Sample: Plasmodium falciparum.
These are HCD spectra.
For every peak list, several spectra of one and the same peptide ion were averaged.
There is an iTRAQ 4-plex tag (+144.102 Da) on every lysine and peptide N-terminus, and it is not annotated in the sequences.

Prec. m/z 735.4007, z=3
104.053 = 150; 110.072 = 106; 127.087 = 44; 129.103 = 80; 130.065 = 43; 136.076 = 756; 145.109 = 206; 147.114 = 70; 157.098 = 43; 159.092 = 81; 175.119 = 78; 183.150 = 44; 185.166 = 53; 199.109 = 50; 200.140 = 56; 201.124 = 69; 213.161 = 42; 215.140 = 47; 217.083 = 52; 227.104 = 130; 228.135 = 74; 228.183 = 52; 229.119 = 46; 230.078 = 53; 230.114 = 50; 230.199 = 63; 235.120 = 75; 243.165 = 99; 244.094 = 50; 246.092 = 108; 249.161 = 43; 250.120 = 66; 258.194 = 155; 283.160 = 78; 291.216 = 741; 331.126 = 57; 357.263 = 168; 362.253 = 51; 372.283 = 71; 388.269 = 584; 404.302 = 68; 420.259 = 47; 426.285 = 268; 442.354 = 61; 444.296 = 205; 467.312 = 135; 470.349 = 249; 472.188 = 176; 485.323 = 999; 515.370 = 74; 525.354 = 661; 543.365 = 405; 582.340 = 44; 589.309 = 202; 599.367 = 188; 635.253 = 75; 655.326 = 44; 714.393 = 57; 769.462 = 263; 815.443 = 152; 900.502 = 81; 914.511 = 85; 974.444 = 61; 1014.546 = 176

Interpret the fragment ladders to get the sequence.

Neutral precursor mass: 2203.180 Da, from m/z 735.4007 at charge 3+.

y-ion ladder, read starting at the C-terminus, from H2O plus a proton (19.018):
y1 291.216: +272.198 = K(+144.10)
y2 388.269: +97.053 = P
y3 485.323: +97.054 = P
y4 599.367: +114.044 = N
y5 714.393: +115.026 = D
y6 815.443: +101.050 = T
y7 914.511: +99.068 = V
The last y ion falls 1289.68 short of MH+, which corresponds to a stretch that the mass alone does not identify

b series | from N-terminus | start H+ (1.007):
b1 258.194: +257.187 = L/I with the terminal +144.10
b2 357.263: +99.069 = V
b3 444.296: +87.033 = S
b4 543.365: +99.069 = V
b6 769.462: +226.097 = possibly E + P
b7 900.502: +131.040 = M
b8 1014.546: +114.044 = N

Given the precursor mass, the b ion at 1014.546 and the y ion at 914.511 break bonds that are 276.14 apart: possibly L/I + Y

Sequence with mass gaps: LVSV[226.097 Da]MN[276.14 Da]VTDNPPK. Mass does not tell L from I, so L stands for either.

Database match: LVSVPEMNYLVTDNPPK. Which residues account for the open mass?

PE weighs 226.095, for the gap of 226.097.
YL weighs 276.147, for the gap of 276.14.
Peptide mass: 2203.180 Da (calculated).

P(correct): 99%
Peak annotations: immonium M (104.053), immonium Y (136.076), whole tag (145.109), internal LV-CO (185.166), internal PE-CO (199.109), internal VT (201.124), internal LV (213.161), internal TD (217.083), internal PE (227.104), internal DN (230.078), a1+ (230.199), y3++ (243.165), internal MN (246.092), b1+ (258.194), y1+ (291.216), internal TDN (331.126), b2+ (357.263), y2+ (388.269), b3-H2O+ (426.285), b3+ (444.296), y3-H2O+ (467.312), internal PEMN (472.188), y3+ (485.323), a4+ (515.370), b4-H2O+ (525.354), b4+ (543.365), y4-NH3+ (582.340), y4+ (599.367), internal PEMNY (635.253), y5+ (714.393), b6+ (769.462), y6+ (815.443), b7+ (900.502), y7+ (914.511), b8+ (1014.546)